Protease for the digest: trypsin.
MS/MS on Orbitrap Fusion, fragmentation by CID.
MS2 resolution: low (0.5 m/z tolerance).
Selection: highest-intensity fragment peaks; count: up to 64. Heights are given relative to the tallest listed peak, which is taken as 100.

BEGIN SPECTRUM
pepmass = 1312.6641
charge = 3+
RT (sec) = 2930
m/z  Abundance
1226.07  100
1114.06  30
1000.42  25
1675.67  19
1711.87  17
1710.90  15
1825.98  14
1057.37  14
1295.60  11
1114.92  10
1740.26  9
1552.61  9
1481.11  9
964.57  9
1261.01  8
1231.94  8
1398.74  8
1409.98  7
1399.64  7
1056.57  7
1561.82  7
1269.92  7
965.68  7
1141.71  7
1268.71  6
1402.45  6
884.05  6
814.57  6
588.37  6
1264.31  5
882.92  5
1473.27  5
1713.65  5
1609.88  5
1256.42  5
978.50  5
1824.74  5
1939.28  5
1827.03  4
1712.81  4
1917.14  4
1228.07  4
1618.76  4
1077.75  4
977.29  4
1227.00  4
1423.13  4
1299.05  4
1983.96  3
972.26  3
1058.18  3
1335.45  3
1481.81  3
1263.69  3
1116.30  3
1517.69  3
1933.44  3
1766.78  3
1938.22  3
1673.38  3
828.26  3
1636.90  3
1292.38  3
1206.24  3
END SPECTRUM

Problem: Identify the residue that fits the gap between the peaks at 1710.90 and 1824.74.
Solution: The separation is 113.84, consistent with asparagine (N) at residue mass 114.04.

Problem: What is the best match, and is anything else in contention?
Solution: (+229.16)-VTQHLGIVGEC(+57.02)NVQYALNPESEQYYIIEVNAR
Posterior probability: 99%
Also possible: none found

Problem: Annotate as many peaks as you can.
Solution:
588.37: y5
814.57: y7
1268.71: y10
1710.90: y14
1824.74: y15
978.50: b7
1077.75: b8
1263.69: b10
1636.90: b13
964.57: b15²⁺
1000.42: b16²⁺
1056.57: b17²⁺
1114.06: b18²⁺
1398.74: b23²⁺
1561.82: b25²⁺
1261.01: b21-H2O²⁺
1552.61: b25-H2O²⁺
1711.87: y14 13C